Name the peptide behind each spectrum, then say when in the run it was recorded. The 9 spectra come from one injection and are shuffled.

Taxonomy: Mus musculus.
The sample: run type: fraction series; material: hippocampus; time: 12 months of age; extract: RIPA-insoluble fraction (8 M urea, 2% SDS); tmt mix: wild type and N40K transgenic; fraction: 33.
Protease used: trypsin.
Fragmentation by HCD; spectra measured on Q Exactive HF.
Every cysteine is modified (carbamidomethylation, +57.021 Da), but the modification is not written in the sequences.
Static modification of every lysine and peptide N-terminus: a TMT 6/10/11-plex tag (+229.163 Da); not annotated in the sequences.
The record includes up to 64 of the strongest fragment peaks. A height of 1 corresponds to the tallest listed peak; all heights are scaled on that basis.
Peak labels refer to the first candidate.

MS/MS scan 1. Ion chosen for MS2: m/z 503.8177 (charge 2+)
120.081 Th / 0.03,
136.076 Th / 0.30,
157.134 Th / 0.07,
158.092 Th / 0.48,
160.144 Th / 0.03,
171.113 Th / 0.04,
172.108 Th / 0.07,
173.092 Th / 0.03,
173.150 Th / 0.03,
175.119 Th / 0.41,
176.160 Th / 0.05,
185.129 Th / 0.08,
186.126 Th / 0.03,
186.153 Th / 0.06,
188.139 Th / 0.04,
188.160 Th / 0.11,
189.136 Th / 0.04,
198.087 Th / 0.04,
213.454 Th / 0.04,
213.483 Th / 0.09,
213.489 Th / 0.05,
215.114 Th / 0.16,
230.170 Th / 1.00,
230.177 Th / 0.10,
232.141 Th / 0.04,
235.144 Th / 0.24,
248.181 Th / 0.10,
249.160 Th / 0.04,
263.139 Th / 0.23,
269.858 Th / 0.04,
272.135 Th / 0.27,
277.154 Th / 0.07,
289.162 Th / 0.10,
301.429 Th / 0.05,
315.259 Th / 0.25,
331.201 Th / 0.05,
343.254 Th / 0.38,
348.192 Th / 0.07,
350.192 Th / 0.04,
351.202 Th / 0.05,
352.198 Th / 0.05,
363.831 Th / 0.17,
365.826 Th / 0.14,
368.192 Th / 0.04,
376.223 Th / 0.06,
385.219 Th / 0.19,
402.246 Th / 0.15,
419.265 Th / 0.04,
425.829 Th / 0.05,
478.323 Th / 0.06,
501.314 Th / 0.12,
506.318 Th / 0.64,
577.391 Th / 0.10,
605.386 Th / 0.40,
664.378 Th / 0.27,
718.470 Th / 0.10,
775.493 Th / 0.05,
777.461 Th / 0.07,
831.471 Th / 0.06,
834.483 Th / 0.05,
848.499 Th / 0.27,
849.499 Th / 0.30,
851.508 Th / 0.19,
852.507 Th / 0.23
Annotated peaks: 136.08 Y immonium, 158.09 y_1-NH3, 171.11 LG internal, 175.12 y_1, 215.11 y_2-NH3, 230.17 intact tag, 232.14 y_2, 235.14 YV-CO internal, 263.14 YV internal, 272.14 y_3-NH3, 289.16 y_3, 315.26 a_1, 343.25 b_1, 376.22 YVL internal, 385.22 y_4-NH3, 402.25 y_4, 478.32 a_2, 501.31 y_5, 506.32 b_2, 577.39 a_3, 605.39 b_3, 664.38 y_6, 718.47 b_4, 775.49 b_5
Possible identities:
  IYVLGGR, high
  LYVIGGR, very low
I/L variants: identical fragment masses.
tR = 47.1 min

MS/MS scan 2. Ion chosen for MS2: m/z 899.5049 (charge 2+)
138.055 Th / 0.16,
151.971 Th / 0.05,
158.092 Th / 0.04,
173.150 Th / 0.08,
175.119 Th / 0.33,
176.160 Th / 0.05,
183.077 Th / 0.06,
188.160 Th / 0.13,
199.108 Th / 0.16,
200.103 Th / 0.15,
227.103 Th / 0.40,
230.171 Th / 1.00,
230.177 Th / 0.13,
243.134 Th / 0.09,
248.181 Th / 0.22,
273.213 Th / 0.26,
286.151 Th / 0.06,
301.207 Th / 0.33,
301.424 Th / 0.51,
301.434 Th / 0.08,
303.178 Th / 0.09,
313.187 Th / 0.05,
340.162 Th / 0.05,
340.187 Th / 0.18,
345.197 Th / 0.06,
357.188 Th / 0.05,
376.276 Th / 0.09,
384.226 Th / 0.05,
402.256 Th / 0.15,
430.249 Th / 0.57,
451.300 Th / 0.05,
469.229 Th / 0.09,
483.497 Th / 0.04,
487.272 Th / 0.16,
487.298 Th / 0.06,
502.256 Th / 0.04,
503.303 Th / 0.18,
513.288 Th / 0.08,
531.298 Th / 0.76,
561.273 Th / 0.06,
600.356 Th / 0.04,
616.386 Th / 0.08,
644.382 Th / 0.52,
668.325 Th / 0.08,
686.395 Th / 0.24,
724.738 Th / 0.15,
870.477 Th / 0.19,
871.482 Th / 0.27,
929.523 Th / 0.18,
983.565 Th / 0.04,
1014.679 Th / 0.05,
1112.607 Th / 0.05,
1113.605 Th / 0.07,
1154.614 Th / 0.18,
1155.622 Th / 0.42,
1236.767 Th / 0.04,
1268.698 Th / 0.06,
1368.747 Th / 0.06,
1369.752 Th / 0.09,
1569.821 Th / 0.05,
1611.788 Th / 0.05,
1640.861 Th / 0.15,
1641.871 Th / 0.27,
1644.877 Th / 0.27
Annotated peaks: 158.09 y_1-NH3, 175.12 y_1, 230.17 intact tag, 273.21 a_1, 286.15 y_2-NH3, 301.21 b_1, 303.18 y_2, 313.19 AQL internal, 340.19 LPE internal, 357.19 y_3-NH3, 384.23 AQLA internal, 402.26 a_2, 430.25 b_2, 469.23 PEIE internal, 487.30 y_4, 503.30 a_3, 513.29 b_3-H2O, 531.30 b_3, 616.39 a_4, 644.38 b_4, 668.33 PEIEAQ internal, 686.40 y_6, 870.48 b_6, 983.57 b_7, 1112.61 b_8, 1154.61 y_10, 1368.75 y_12, 1369.75 y_12 13C
Possible identities:
  AETLPEIEAQLAQR, very high
tR = 81.8 min

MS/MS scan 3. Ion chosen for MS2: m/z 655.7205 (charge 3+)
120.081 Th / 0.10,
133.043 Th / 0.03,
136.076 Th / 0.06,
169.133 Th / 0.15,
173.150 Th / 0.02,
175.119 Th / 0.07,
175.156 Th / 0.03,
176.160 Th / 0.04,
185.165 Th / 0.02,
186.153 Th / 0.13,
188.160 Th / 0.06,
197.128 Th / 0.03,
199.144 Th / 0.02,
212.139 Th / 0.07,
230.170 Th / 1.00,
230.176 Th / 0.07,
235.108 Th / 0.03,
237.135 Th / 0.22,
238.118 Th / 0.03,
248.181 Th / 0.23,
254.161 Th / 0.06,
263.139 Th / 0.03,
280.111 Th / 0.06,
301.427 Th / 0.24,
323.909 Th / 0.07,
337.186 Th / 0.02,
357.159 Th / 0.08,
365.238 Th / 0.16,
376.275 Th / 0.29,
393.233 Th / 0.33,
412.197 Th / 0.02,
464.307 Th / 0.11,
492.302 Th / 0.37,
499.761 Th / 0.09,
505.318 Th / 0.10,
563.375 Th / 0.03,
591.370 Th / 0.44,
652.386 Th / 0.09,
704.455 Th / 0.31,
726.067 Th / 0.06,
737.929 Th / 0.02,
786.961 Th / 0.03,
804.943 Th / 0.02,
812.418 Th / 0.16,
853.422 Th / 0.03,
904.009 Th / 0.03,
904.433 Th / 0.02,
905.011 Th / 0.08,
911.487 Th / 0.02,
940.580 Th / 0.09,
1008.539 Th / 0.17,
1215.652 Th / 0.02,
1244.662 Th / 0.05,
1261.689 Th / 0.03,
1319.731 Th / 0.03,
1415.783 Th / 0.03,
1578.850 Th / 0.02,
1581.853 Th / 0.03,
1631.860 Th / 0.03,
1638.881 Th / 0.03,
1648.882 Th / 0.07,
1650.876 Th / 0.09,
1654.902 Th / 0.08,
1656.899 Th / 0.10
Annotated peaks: 120.08 F immonium, 133.04 C(cam) immonium, 136.08 Y immonium, 169.13 PV-CO internal, 197.13 PV internal, 199.14 VV internal, 230.17 intact tag, 254.16 PR internal, 357.16 PVC internal, 365.24 a_1, 376.28 y_1, 393.23 b_1, 464.31 a_2, 492.30 b_2, 505.32 y_2, 563.38 a_3, 591.37 b_3, 652.39 y_3, 704.46 b_4, 786.96 y_11^2, 812.42 y_4, 911.49 y_5, 940.58 b_6-NH3, 1008.54 y_6, 1244.66 y_8-NH3, 1261.69 y_8
Possible identities:
  YVVLPRPVCFEK, very high
tR = 79.7 min

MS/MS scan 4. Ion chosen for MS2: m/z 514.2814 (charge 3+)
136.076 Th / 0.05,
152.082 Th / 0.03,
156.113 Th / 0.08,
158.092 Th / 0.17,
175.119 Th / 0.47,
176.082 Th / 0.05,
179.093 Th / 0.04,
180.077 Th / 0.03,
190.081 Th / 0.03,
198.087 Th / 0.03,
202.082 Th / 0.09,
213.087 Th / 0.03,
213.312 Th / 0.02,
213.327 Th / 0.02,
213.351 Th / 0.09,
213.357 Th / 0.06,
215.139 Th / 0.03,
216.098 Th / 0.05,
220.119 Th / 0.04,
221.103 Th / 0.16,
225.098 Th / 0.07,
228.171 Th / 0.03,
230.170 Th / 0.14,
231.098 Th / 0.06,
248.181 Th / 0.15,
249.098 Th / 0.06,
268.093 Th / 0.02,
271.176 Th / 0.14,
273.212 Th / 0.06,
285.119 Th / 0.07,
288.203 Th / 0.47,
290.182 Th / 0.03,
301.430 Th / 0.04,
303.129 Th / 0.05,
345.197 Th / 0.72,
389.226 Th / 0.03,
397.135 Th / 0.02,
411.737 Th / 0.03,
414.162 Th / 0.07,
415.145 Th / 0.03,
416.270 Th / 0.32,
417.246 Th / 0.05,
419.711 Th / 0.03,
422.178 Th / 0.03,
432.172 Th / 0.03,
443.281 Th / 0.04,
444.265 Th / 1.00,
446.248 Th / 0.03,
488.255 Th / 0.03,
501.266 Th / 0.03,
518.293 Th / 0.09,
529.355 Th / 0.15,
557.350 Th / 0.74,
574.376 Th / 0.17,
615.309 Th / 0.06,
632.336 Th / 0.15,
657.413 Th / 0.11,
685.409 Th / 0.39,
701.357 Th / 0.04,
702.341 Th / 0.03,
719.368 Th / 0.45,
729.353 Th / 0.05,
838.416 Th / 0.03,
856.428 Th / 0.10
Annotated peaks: 158.09 y_1-NH3, 175.12 y_1, 198.09 NT-H2O internal, 202.08 SN internal, 213.09 TE-H2O internal, 216.10 NT internal, 225.10 HS internal, 230.17 intact tag, 231.10 TE internal, 271.18 y_2-NH3, 285.12 SNT-H2O internal, 288.20 y_2, 303.13 SNT internal, 345.20 b_1, 411.74 b_5^2, 416.27 a_2, 417.25 y_3, 419.71 y_7-H2O^2, 432.17 SNTE internal, 444.27 b_2, 446.25 b_6-H2O^2, 501.27 y_4-NH3, 518.29 y_4, 529.36 a_3, 557.35 b_3, 615.31 y_5-NH3, 632.34 y_5, 657.41 a_4, 685.41 b_4, 701.36 y_6-H2O, 702.34 y_6-NH3, 719.37 y_6, 838.42 y_7-H2O, 856.43 y_7
Possible identities:
  DVLQHSNTELR, very high
tR = 27.7 min

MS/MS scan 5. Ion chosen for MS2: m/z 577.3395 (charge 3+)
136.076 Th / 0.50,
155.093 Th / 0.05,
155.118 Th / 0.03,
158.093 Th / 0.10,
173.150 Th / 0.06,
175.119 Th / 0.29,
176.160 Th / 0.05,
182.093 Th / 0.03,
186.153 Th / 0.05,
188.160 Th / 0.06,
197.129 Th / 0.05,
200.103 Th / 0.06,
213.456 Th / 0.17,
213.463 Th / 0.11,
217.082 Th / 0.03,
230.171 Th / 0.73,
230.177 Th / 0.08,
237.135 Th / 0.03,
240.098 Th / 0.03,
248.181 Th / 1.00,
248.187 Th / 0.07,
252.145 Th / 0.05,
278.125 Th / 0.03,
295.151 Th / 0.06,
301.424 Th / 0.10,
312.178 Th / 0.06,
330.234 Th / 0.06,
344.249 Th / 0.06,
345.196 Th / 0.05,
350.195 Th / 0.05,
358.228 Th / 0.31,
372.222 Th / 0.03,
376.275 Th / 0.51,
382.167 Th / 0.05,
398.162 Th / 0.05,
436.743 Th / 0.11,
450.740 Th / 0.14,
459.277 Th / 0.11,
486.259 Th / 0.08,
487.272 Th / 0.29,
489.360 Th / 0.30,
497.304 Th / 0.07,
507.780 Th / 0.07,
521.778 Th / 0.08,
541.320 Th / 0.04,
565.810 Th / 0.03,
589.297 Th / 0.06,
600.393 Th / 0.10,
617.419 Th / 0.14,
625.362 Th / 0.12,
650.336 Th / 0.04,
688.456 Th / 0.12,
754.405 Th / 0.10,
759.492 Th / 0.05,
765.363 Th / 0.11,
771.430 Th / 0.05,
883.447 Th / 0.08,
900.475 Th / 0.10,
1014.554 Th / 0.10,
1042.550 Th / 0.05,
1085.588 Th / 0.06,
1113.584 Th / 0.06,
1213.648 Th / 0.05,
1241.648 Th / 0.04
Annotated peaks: 230.17 intact tag, 376.28 y_1, 450.74 b_5^2, 486.26 b_6^2, 489.36 y_2, 497.30 b_2-NH3, 521.78 b_7^2, 600.39 y_3-NH3, 617.42 y_3, 625.36 b_3-NH3, 688.46 y_4, 754.41 b_4-NH3, 759.49 y_5, 771.43 b_4, 883.45 b_5-NH3, 900.48 b_5, 1014.55 a_7, 1042.55 b_7, 1085.59 a_8, 1113.58 b_8, 1213.65 a_9, 1241.65 b_9
Possible identities:
  RQQEEAAAQLK, very high
tR = 26.8 min

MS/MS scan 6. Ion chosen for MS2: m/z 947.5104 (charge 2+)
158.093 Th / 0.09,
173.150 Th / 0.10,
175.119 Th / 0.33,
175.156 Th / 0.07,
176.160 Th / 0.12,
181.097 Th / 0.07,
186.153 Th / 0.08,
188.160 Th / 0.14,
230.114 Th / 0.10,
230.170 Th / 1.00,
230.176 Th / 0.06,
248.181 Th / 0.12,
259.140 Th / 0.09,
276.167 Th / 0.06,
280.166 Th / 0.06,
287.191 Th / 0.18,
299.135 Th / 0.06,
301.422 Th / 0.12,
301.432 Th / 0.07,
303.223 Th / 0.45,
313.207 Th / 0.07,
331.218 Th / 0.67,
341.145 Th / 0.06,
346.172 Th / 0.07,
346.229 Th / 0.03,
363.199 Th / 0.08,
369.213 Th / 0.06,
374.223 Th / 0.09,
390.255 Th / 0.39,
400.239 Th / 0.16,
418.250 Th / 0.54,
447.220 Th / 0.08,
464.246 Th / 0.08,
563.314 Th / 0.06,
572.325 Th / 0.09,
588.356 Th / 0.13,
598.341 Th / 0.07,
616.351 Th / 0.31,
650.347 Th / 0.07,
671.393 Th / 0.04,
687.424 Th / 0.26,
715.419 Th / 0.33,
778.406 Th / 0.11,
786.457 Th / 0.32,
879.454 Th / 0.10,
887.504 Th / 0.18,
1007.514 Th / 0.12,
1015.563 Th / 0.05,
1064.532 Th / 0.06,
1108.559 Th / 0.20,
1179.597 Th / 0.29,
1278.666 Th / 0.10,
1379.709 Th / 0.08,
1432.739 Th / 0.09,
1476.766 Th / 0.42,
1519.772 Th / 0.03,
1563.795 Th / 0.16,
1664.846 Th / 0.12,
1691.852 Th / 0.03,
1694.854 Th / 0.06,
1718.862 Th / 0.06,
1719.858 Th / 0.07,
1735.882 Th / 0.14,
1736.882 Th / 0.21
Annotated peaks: 158.09 y_1-NH3, 175.12 y_1, 230.11 TQ internal, 230.17 intact tag, 259.14 y_2-NH3, 276.17 y_2, 303.22 a_1, 331.22 b_1, 346.17 y_3-NH3, 363.20 y_3, 369.21 PTVA internal, 390.26 a_2, 400.24 b_2-H2O, 418.25 b_2, 447.22 y_4-NH3, 464.25 y_4, 563.31 y_5, 588.36 a_4, 598.34 b_4-H2O, 616.35 b_4, 650.35 y_6, 687.42 a_5, 715.42 b_5, 778.41 y_8, 786.46 b_6, 879.45 y_9, 887.50 b_7, 1007.51 y_10, 1015.56 b_8, 1108.56 y_11, 1179.60 y_12, 1278.67 y_13, 1379.71 y_14, 1476.77 y_15, 1563.80 y_16
Possible identities:
  TSPTVATQTGASVTSTR, very high
tR = 29.3 min

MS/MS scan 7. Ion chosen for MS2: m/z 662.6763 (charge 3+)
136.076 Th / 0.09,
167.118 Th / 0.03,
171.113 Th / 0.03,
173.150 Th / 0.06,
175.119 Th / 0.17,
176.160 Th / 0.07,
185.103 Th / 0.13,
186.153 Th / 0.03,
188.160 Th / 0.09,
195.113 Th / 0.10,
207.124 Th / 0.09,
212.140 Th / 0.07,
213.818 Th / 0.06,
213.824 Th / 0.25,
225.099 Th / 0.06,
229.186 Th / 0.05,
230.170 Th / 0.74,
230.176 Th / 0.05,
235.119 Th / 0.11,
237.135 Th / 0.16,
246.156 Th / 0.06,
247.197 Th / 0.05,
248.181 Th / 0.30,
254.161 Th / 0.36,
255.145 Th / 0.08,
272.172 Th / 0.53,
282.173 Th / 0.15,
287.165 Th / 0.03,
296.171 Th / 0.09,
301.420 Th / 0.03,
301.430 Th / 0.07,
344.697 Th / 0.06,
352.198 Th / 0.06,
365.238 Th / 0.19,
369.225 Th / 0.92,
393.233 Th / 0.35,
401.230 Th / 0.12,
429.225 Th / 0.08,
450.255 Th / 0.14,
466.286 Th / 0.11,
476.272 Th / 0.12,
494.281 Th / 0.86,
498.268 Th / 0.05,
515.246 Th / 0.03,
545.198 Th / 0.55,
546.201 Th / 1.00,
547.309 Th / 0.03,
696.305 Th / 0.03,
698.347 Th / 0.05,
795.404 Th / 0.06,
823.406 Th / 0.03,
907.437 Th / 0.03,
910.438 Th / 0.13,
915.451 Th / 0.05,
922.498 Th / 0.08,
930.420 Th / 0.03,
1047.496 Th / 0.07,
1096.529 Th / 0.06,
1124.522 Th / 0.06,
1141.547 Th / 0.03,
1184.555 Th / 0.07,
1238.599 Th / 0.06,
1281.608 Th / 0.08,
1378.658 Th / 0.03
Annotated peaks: 136.08 Y immonium, 230.17 intact tag, 254.16 y_2-H2O, 255.15 y_2-NH3, 272.17 y_2, 352.20 y_3-NH3, 365.24 a_1, 369.23 y_3, 393.23 b_1, 429.23 PPPH internal, 466.29 a_2, 476.27 b_2-H2O, 494.28 b_2, 498.27 y_4, 698.35 y_12^2, 823.41 y_7-NH3, 910.44 y_8-NH3, 922.50 b_6, 1047.50 y_9-NH3, 1184.56 y_10-NH3, 1281.61 y_11-NH3, 1378.66 y_12-NH3
Possible identities:
  YTPPPHHSGREEPRP, very high
tR = 18.3 min

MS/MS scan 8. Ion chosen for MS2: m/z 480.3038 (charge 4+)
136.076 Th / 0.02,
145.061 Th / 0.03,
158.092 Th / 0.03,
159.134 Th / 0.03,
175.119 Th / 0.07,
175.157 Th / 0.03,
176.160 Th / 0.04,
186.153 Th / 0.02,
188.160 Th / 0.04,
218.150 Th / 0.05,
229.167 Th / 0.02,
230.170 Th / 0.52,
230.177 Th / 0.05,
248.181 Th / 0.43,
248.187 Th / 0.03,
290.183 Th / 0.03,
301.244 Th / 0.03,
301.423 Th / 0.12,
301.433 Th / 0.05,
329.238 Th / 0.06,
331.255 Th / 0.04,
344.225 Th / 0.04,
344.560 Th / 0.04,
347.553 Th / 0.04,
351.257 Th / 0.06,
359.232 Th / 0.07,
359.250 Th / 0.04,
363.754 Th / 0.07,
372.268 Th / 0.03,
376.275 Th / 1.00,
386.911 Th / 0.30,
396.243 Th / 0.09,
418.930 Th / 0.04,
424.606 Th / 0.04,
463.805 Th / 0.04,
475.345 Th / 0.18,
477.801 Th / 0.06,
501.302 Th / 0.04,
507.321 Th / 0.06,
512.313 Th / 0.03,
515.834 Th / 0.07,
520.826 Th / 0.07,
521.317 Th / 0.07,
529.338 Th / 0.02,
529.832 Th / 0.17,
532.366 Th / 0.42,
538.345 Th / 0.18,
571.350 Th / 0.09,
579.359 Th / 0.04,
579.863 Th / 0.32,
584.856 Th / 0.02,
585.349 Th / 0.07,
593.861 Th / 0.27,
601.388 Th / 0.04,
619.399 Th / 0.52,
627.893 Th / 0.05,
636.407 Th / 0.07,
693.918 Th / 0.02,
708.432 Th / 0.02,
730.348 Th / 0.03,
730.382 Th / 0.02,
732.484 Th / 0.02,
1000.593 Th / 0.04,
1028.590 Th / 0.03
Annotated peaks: 145.06 SG internal, 230.17 intact tag, 359.25 y_1-NH3, 363.75 b_2-NH3^2, 372.27 b_2^2, 376.28 y_1, 396.24 b_6^3, 475.35 y_2, 477.80 b_4-NH3^2, 520.83 b_5-H2O^2, 521.32 b_5-NH3^2, 529.83 b_5^2, 532.37 y_3, 584.86 b_6-H2O^2, 585.35 b_6-NH3^2, 593.86 b_6^2, 601.39 y_4-H2O, 619.40 y_4, 693.92 b_8^2, 732.48 y_5
Possible identities:
  KRPMSQISGVK, very high
tR = 31.5 min

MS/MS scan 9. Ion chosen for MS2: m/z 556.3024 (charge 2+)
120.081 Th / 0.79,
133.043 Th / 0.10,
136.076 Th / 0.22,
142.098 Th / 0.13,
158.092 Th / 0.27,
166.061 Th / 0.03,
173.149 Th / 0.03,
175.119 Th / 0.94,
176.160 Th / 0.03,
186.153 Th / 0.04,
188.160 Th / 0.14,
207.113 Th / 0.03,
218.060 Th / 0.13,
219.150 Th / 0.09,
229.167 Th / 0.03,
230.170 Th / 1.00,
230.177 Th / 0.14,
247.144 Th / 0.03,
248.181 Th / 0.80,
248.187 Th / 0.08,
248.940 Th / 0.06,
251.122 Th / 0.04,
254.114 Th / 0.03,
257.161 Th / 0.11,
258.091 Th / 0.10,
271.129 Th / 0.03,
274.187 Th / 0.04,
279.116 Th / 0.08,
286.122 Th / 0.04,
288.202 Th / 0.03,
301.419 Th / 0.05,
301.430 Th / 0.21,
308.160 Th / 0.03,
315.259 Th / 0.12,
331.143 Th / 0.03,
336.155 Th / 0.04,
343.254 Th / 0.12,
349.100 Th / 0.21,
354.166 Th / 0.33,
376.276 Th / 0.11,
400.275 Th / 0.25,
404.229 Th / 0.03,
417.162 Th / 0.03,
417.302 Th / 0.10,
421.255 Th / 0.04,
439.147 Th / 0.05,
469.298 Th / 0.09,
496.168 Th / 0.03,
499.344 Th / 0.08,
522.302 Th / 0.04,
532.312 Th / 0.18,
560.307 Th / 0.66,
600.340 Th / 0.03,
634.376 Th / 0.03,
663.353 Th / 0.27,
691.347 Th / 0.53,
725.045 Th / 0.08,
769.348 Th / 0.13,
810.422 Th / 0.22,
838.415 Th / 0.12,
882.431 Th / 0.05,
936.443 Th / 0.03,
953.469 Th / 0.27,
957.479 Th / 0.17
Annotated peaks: 120.08 F immonium, 133.04 C(cam) immonium, 158.09 y_1-NH3, 175.12 y_1, 218.06 GC internal, 219.15 FV-CO internal, 230.17 intact tag, 247.14 FV internal, 251.12 MF-CO internal, 257.16 y_2-NH3, 274.19 y_2, 279.12 MF internal, 315.26 a_1, 343.25 b_1, 349.10 GCM internal, 400.28 b_2, 404.23 y_3-NH3, 421.26 y_3, 439.15 CMF internal, 496.17 GCMF internal, 532.31 a_3, 560.31 b_3, 663.35 a_4, 691.35 b_4, 769.35 y_6, 810.42 a_5, 838.42 b_5
Possible identities:
  LGCMFVR, very high
tR = 55.2 min